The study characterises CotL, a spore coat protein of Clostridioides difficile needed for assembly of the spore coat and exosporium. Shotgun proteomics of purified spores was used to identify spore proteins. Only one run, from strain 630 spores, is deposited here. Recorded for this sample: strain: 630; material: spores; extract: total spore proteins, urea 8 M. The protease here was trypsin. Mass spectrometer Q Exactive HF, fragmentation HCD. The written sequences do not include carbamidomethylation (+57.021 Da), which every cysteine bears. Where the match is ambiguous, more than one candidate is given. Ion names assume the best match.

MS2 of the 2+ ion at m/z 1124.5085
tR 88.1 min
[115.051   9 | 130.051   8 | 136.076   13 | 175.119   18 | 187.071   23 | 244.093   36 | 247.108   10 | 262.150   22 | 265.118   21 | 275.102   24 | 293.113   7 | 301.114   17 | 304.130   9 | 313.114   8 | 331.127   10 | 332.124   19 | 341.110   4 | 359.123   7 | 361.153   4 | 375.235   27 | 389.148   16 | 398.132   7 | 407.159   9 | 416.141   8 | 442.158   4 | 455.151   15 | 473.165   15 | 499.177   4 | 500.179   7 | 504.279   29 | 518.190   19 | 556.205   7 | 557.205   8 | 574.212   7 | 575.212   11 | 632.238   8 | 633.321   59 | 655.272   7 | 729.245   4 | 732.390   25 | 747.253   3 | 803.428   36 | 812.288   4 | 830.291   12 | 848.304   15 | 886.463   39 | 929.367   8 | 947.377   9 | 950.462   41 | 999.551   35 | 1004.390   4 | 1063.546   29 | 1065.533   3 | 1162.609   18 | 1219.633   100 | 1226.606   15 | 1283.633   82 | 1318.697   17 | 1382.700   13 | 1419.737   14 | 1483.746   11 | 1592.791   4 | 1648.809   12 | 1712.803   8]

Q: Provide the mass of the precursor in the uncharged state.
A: M = (m/z − 1.00728) × 2 = 2247.002 Da.

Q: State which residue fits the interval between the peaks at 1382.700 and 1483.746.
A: The gap comes to 101.046. The residue that fits is threonine (T), residue mass 101.048.

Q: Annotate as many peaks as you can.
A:
175.119: y1 +R
262.150: y2 +S
375.235: y3 +L
504.279: y4 +E
633.321: y5 +E
732.390: y6 +V
803.428: y7 +A
950.462: y8 +M(+15.99)
1063.546: y9 +I
1226.606: y10 +Y
1283.633: y11 +G
1382.700: y12 +V
1483.746: y13 +T
1712.803: y16 +GGD
293.113: b2 +EY
407.159: b4 +GG
886.463: y8-CH4SO
999.551: y9-CH4SO
1162.609: y10-CH4SO
1219.633: y11-CH4SO
1318.697: y12-CH4SO
1648.809: y16-CH4SO
275.102: b2-H2O
332.124: b3-H2O
389.148: b4-H2O
518.190: b5-H2O
575.212: b6-H2O
632.238: b7-H2O
747.253: b8-H2O
848.304: b9-H2O
947.377: b10-H2O
1004.390: b11-H2O
265.118: a2
115.051: internal GG
187.071: internal GE
244.093: internal GGE
301.114: internal GGEG
331.127: internal GGDT
359.123: internal EGGD
136.076: imm(Y)

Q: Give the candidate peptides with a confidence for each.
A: EYGGEGGDTVGYIM(+15.99)AVEELSR
Confidence: confident
Lower-ranked matches: none found

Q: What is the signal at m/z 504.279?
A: Identity of m/z 504.279: y4 - the last 4 residues (ELSR), charge 1+.

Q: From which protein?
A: Butyryl-CoA dehydrogenase (bcd2, Q18AQ1), residues 57 to 77.